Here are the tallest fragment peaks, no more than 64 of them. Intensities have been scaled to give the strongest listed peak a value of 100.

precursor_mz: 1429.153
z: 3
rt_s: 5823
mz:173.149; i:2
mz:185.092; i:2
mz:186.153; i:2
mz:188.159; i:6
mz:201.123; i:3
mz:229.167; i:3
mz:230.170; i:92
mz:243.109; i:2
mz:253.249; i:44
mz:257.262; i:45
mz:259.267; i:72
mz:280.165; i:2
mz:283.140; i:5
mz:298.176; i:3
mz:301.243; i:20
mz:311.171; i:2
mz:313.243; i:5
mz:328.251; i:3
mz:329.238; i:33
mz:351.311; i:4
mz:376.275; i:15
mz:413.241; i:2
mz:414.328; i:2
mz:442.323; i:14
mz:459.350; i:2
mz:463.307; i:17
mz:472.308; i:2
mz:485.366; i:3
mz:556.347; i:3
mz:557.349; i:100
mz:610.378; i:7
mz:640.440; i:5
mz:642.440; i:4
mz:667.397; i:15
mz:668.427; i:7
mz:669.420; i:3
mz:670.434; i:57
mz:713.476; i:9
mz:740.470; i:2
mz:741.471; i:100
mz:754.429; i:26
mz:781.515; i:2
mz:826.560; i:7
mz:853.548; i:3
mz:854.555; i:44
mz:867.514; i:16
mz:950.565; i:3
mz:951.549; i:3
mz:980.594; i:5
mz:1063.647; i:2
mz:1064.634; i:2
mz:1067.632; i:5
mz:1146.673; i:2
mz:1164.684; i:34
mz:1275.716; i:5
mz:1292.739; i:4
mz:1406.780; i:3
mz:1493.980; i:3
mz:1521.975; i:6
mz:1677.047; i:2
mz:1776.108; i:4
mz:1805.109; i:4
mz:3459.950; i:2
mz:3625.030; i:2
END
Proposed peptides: {"[TMT6plex]-VLDLAIPVNK[TMT6plex]PGQ[Deamidated]LQSFLLSGTQNQPSLLSGFSK[TMT6plex]": "very low", "[TMT6plex]-VLDLAIPVNK[TMT6plex]PGQLQSFLLSGTQNQPSLLSGFSK[TMT6plex] with an M+1 precursor": "very low", "[TMT6plex]-VLDLAIPVN[Deamidated]K[TMT6plex]PGQLQSFLLSGTQNQPSLLSGFSK[TMT6plex]": "very low", "[TMT6plex]-VLDLAIPVNK[TMT6plex]PGQLQ[Deamidated]SFLLSGTQNQPSLLSGFSK[TMT6plex]": "very low"}
Observed mass: 4284.437 Da
Assigned peaks (top candidate): int PS at 185.092 | int LS at 201.123 | whole tag at 230.170 | int QN at 243.109 | int PSL-H2O at 280.165 | int PSL at 298.176 | a1 at 301.243 | int PVN at 311.171 | b1 at 329.238 | y1 at 376.275 | int LDLA at 413.241 | a2 at 414.328 | b2 at 442.323 | y2 at 463.307 | int NK[TMT6plex] at 472.308 | b3 at 557.349 | y3 at 610.378 | a4 at 642.440 | y4 at 667.397 | int PVNK[TMT6plex] at 668.427 | b4 at 670.434 | a5 at 713.476 | b5 at 741.471 | y5 at 754.429 | a6 at 826.560 | b6 at 854.555 | y6 at 867.514 | y7 at 980.594 | y8 at 1067.632 | y9-H2O at 1146.673 | y9 at 1164.684 | y10-NH3 at 1275.716 | y10 at 1292.739 | y11 at 1406.780 | a10 at 1493.980 | b10 at 1521.975

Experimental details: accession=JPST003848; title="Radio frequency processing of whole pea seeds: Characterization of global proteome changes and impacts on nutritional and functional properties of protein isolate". The sample was sourced from Lathyrus oleraceus subsp. oleraceus. Sample details: material: seed protein isolate. Digestion enzyme: trypsin. Instrument | Q Exactive.